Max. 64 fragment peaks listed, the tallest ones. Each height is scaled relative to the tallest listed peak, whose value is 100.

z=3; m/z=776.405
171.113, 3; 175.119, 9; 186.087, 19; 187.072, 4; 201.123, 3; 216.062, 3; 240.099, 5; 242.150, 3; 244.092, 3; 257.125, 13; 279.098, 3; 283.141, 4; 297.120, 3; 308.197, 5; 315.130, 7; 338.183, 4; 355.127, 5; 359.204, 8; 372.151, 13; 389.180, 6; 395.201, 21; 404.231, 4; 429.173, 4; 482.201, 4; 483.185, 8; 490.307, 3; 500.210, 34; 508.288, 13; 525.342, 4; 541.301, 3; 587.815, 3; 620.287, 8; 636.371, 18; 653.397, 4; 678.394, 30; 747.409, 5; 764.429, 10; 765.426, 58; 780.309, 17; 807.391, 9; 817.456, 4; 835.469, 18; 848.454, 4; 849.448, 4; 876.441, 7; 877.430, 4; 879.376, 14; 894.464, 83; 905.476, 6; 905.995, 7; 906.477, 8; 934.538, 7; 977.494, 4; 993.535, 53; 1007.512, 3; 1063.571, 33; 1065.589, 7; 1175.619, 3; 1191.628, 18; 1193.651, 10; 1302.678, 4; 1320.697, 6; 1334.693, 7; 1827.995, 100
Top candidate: ANADQPPLSLQQAVESGLLGYR [high]
PTMs: none; Formula: C101H163N29O34; Monoisotopic mass: 2326.1917 Da; Bonds covered: 15 of 21; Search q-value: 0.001; Source protein: ADP-L-glycero-D-manno-heptose-6-epimerase (hldD, Q9HYQ8); Protein positions: 261-282; Observed mass: 2326.193 Da
Explained peaks: [(1827.995, "y17"), (894.464, "y8"), (765.426, "y7"), (993.535, "y9"), (500.210, "b5"), (678.394, "y6"), (395.201, "y3"), (186.087, "b2"), (636.371, "internal-PPLSLQ"), (372.151, "b4"), (257.125, "b3"), (508.288, "y4"), (175.119, "y1"), (807.391, "b8"), (483.185, "b5-NH3"), (315.130, "internal-ADQ"), (905.995, "y17-NH3²⁺"), (1320.697, "y12"), (747.409, "y7-H2O"), (240.099, "b3-NH3"), (355.127, "b4-NH3"), (308.197, "internal-PPL"), (1302.678, "y12-H2O"), (429.173, "internal-NADQ"), (338.183, "y2"), (817.456, "y15²⁺"), (187.072, "internal-AD"), (482.201, "b5-H2O"), (1007.512, "b10"), (242.150, "internal-LQ"), (587.815, "y11-H2O²⁺"), (171.113, "internal-AV"), (201.123, "internal-LS"), (244.092, "internal-DQ")]

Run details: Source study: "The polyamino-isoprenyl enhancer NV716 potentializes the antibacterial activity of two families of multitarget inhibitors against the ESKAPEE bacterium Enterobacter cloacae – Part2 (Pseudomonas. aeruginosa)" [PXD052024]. Organism(s): Pseudomonas aeruginosa BWHPSA046. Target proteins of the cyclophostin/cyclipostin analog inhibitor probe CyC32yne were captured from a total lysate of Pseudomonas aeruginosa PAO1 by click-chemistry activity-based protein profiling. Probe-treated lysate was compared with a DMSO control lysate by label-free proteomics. enzyme=trypsin. What were the spectra measured on? Q Exactive Plus. Fragment peaks have been charge-reduced to 1+ wherever their charge could be determined.